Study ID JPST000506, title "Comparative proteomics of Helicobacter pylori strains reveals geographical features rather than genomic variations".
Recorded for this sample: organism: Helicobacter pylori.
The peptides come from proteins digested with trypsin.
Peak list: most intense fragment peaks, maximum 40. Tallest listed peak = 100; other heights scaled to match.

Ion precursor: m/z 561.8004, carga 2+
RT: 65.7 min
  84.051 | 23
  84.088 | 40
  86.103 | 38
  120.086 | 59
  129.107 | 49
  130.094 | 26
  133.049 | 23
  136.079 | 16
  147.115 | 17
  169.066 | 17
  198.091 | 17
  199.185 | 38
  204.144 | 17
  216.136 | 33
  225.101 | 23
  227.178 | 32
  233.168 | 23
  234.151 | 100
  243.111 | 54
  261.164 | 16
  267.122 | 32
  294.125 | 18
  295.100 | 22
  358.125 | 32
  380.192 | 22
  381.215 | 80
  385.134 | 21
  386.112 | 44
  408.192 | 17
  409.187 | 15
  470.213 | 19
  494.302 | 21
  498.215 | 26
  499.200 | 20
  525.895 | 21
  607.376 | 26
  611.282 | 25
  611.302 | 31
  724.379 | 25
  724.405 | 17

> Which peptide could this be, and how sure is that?
QGGC(cam)ILLFSK (prob. 99%)

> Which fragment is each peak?
* 234.151 = y2
* 381.215 = y3
* 243.111 = b3
* 386.112 = b4-NH3
* 199.185 = internal-IL-CO
* 216.136 = y2-H2O
* 227.178 = internal-IL
* 611.302 = b6-H2O
* 607.376 = y5
* 498.215 = b5-H2O
* 724.379 = b7-H2O
* 225.101 = b3-H2O
* 233.168 = internal-LF-CO
* 385.134 = b4-H2O
* 494.302 = y4
* 499.200 = b5-NH3
* 169.066 = b2-NH3
* 147.115 = y1
* 261.164 = internal-LF

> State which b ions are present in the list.
b3.

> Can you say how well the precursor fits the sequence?
A theoretical m/z of 561.8024 puts the error at -3.6 ppm.